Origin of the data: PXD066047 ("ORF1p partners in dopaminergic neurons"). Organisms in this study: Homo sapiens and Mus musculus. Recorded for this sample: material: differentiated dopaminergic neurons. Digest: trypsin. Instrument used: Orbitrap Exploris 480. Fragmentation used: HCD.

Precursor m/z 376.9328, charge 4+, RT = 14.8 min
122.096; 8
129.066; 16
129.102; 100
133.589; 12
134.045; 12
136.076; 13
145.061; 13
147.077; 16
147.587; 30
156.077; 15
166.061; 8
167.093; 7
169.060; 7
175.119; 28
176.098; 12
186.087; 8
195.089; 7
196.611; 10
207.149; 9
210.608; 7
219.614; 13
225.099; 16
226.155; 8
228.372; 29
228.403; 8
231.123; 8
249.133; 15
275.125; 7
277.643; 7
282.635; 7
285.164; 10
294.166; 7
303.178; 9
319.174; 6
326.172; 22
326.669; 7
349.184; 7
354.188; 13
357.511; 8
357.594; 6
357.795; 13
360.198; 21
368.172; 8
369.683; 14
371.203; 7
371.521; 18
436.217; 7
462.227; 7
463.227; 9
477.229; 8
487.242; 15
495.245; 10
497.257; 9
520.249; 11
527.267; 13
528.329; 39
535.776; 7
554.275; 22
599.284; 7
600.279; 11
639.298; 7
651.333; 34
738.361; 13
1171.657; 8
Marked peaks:
b2++: 147.587
b3-H2O++: 167.093
y1: 175.119
b3++: 176.098
b4-H2O++: 210.608
b4++: 219.614
y4++: 249.133
y5++: 277.643
b6-H2O++: 282.635
b2: 294.166
y2: 303.178
y6++: 326.172
y3: 360.198
y7++: 369.683
y9++: 462.227
b5-H2O: 477.229
b5: 495.245
y4: 497.257
y5: 554.275
b7: 639.298
y6: 651.333
y7: 738.361
Best hit: RHGSGSGQSPGHGQR
Match confidence: firm, 99%
PTMs: none
Molecular formula: C58H93N27O21
Mass error: -1.2 ppm
Intensity explained: 36%
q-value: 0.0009
Protein: Hornerin (HRNR, Q86YZ3)
Position in protein: 882-896
Species: Homo sapiens
Observed mass: 1503.702 Da
Order not fixed by the main ion series: R1-H2